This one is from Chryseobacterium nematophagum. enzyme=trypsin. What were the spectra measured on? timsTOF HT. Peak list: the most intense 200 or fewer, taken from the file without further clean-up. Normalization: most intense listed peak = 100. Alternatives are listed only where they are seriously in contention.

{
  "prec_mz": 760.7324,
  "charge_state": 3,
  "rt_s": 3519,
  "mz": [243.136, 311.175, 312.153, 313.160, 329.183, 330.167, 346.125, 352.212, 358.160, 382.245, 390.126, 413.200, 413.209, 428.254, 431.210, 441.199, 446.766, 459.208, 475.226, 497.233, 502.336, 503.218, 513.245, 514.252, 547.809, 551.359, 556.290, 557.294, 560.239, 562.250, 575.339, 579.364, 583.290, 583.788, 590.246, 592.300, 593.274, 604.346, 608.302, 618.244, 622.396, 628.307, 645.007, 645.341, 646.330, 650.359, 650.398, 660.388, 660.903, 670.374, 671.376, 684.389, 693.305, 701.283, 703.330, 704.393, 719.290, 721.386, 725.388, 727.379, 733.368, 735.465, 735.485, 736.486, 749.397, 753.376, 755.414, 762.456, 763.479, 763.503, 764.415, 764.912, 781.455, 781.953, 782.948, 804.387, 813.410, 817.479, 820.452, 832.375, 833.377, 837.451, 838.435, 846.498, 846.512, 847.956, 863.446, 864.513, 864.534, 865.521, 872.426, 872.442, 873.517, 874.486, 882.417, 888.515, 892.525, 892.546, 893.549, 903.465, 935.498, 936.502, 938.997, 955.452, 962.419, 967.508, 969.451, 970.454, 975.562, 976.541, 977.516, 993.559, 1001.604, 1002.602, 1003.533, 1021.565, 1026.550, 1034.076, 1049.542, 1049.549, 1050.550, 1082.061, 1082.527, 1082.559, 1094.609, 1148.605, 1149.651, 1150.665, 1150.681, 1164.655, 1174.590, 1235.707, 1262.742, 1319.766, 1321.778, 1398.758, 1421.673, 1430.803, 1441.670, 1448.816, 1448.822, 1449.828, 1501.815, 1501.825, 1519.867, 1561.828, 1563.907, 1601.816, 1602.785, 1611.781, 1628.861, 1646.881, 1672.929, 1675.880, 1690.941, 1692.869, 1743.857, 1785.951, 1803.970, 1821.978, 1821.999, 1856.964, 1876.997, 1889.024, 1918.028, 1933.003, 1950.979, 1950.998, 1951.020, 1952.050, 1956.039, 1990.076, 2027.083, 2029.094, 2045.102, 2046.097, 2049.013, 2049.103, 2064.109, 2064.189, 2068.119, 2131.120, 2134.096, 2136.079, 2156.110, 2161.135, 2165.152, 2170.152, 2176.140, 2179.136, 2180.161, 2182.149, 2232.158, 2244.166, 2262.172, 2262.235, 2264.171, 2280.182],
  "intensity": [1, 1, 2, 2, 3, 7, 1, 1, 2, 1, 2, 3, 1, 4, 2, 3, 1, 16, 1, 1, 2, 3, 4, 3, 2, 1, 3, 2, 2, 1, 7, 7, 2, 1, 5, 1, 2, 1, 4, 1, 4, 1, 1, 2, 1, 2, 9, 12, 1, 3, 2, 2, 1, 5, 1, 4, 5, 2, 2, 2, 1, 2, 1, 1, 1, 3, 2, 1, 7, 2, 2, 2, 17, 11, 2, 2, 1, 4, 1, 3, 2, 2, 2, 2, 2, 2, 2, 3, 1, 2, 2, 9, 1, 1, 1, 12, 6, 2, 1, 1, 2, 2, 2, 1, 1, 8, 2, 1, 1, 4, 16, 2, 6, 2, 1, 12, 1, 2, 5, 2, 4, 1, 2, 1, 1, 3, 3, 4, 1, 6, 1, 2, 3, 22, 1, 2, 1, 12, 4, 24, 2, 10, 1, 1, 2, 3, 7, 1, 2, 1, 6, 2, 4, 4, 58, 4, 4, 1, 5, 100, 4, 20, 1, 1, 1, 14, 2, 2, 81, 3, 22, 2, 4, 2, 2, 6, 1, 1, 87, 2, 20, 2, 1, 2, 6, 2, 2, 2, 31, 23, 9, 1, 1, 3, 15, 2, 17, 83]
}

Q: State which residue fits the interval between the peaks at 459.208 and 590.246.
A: The spacing of 131.038 matches methionine (M), whose residue mass is 131.040.

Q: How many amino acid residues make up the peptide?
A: Number of residues: 19.

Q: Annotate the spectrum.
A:
LE internal: 243.14
b3-18: 312.15
b3: 330.17
DLE internal: 358.16
y6^2: 382.25
a4: 431.21
b4-18: 441.20
y7^2: 446.77
b4: 459.21
LEMQ[+0.9840] internal: 503.22
a5: 562.25
y9^2: 575.34
y4: 579.36
b5: 590.25
y5: 650.40
y11^2: 660.39
b6-18: 701.28
b6: 719.29
y6: 763.48
y13^2: 781.46
y13^2 iso1: 781.95
b7: 832.38
b7 iso1: 833.38
y14-17^2: 837.45
y7: 892.53
y16-17^2: 967.51
y8: 1021.57
y9: 1149.65
y10: 1262.74
y11: 1319.77
y12-18: 1430.80
y12: 1448.82
y12 iso1: 1449.83
y14-18: 1672.93
y14: 1690.94
y15-18: 1803.97
y15: 1821.98
y16-18: 1933.00
y16: 1951.02
y17-18: 2046.10
y17: 2064.11
b18: 2134.10
y18-18: 2161.14
y18: 2179.14
precursor: 2280.18

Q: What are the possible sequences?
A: TDLEMQ[+0.9840]IEGLKEELAYLRK (prob. 0.99)

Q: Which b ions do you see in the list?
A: b3, b4, b5, b6, b7 and b18.